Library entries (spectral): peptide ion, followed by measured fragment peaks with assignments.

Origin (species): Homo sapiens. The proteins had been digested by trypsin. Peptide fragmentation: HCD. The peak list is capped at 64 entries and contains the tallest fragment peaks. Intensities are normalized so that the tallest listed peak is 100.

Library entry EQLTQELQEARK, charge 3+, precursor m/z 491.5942
551.795[100.0] (y9++);
240.097[83.0] (b2-H2O);
129.066[68.3];
631.352[56.4] (y5);
129.102[55.1] (y1-H2O);
608.338[50.3] (y10++);
873.477[46.3] (y7);
147.113[40.9] (y1);
503.297[35.9] (y4);
230.113[35.6] (a2);
607.327[34.9];
744.437[34.1] (y6);
557.792[33.0];
501.271[31.0] (y8++);
187.144[29.9] (internal-LT-CO);
212.103[29.4];
593.328[28.7];
130.086[28.0] (y1-NH3);
258.108[27.6] (b2);
215.139[27.1] (internal-LT);
102.055[26.7] (a1);
189.087[25.2];
217.081[24.5];
374.251[24.0] (y3);
101.071[23.4] (immonium Q);
308.159[22.2];
525.274[20.9];
195.076[19.2];
663.861[17.5];
197.128[16.9] (internal-LT-H2O);
550.831[16.5];
437.247[15.6] (y7++);
428.236[15.6] (y7-H2O++);
550.332[15.5];
359.156[14.5] (internal-TQE);
147.076[14.3];
144.065[14.2];
1001.533[12.7] (y8);
454.228[12.6] (b4-H2O);
325.187[12.1];
199.071[11.7];
353.181[11.7] (b3-H2O);
119.082[11.7];
542.789[11.6] (y9-H2O++);
201.123[11.2];
173.128[10.9];
549.832[10.8];
223.071[10.7];
614.328[10.3] (y5-NH3);
599.333[10.2] (y10-H2O++);
1032.508[9.9];
241.081[9.9] (b2-NH3);
709.368[9.4];
472.238[9.4] (b4);
372.723[9.0] (y6++);
120.080[8.8];
686.402[8.7];
145.097[8.6];
1031.512[8.1];
773.939[8.0];
516.293[7.9];
365.218[7.8];
552.972[7.7];
486.280[7.6]
Estimated confidence: very strong

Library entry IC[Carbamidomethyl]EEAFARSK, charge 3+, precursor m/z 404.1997
549.255[100.0] (y9++);
129.102[87.2] (y1-H2O);
679.388[63.9] (y6);
120.081[60.6] (immonium F);
608.351[57.8] (y5);
808.428[57.8] (y7);
136.076[49.2];
461.283[44.9] (y4);
290.080[43.8] (internal-C[Carbamidomethyl]E);
262.085[42.6] (internal-C[Carbamidomethyl]E-CO);
460.236[36.4] (y8-H2O++);
131.118[27.0];
133.043[26.7] (immonium C(cam));
419.121[26.2] (internal-C[Carbamidomethyl]EE);
147.113[24.9] (y1);
110.071[24.5];
540.249[22.4] (y9-H2O++);
102.055[20.3] (immonium E);
469.240[19.9] (y8++);
540.743[19.8] (y9-NH3++);
130.086[19.5] (y1-NH3);
609.347[13.4];
937.470[13.2] (y8);
157.133[13.0];
390.246[13.0] (y3);
274.122[12.9] (b2);
395.714[12.7] (y7-H2O++);
159.112[11.6];
173.128[11.0];
231.097[10.9] (internal-EE-CO);
531.244[10.9];
304.679[10.7] (y5++);
241.082[10.7] (internal-EE-H2O);
680.379[10.4];
157.097[10.1];
340.196[10.1] (y6++);
454.300[9.7];
407.231[9.7];
790.417[9.7] (y7-H2O);
115.087[9.6];
570.292[9.2];
199.071[8.8];
444.253[8.5] (y4-NH3);
171.113[8.5];
451.229[7.9];
259.092[7.8] (internal-EE);
480.255[6.9];
143.117[6.8];
197.128[6.7];
201.086[6.7] (internal-EA);
199.054[6.6];
186.123[6.2];
490.159[6.2] (internal-C[Carbamidomethyl]EEA);
551.291[6.1];
477.257[6.0];
234.145[6.0] (y2);
246.127[6.0] (a2);
260.196[5.9];
312.118[5.9];
366.508[5.6] (y9+++);
258.142[5.6];
506.294[5.6];
143.081[5.4];
171.076[5.3]
Estimated confidence: very strong

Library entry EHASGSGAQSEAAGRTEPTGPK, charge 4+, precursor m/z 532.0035
650.828[100.0] (y13++);
129.102[59.3] (y1-H2O);
542.790[54.8] (y11++);
626.253[41.5] (b7);
706.345[40.2] (y14-NH3++);
844.451[37.3];
138.055[35.3];
525.614[32.5];
611.812[31.8];
714.857[30.0] (y14++);
607.312[29.5] (y12++);
219.079[22.5];
507.272[21.9] (y10++);
545.304[20.8];
537.325[20.6];
608.239[19.9] (b7-H2O);
202.053[18.6];
697.300[17.7];
101.071[16.9] (immonium Q);
644.372[16.6];
715.380[16.5];
519.610[16.0];
499.766[15.4];
470.903[14.0];
267.108[13.4] (b2);
499.288[13.3] (y5);
348.122[13.1];
419.158[12.1];
705.852[11.5] (y14-H2O++);
602.808[11.4];
471.754[9.8] (y9++);
697.841[9.1];
215.139[9.1];
155.081[9.1] (internal-GP);
301.187[9.0] (y3);
275.171[8.9];
244.165[8.8] (y2);
249.098[8.7] (b2-H2O);
474.267[8.7];
102.055[8.1] (a1);
641.823[7.4] (y13-H2O++);
590.228[7.2];
129.066[7.2] (internal-GA);
739.419[7.2];
675.859[7.0];
638.373[6.9];
723.871[6.8];
338.144[6.7] (b3);
340.142[6.7] (b8-H2O++);
217.081[6.4] (internal-SE);
679.279[6.1] (b8-H2O);
147.113[6.0] (y1);
186.123[5.9];
355.161[5.7];
669.295[5.7];
551.221[5.6] (b6-H2O);
320.134[5.6] (b3-H2O);
598.321[5.4];
698.288[5.2];
403.230[5.2];
349.154[5.2];
732.867[5.1];
152.056[5.0];
496.246[4.9]
Estimated confidence: very strong